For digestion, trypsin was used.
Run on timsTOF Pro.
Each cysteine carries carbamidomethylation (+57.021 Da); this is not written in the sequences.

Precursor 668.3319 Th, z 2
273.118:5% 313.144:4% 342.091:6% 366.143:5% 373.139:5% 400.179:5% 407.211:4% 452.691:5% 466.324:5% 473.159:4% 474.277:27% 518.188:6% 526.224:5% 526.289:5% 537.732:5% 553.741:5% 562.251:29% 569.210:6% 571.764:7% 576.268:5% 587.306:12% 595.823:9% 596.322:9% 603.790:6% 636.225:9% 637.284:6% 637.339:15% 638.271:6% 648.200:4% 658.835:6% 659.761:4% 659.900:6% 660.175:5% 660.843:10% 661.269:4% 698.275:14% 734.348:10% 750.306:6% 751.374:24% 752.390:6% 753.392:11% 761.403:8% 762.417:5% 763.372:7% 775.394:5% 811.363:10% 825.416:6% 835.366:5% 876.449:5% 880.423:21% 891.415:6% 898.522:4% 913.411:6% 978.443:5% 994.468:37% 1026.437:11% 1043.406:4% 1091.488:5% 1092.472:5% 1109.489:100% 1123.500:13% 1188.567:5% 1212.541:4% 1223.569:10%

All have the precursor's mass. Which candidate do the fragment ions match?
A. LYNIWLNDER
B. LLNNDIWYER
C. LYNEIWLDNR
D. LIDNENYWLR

Option D: LIDNENYWLR. The counts of b and y ions that match are 0 for A, 1 for B, 0 for C and 6 for D.

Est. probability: 99%
Explained peaks: y3 at 474.277, y4 at 637.339, y5 at 751.374, y6 at 880.423, y7 at 994.468, y8 at 1109.489, y5-NH3 at 734.348, y8-H2O at 1091.488, y8-NH3 at 1092.472, int(DNEN) at 473.159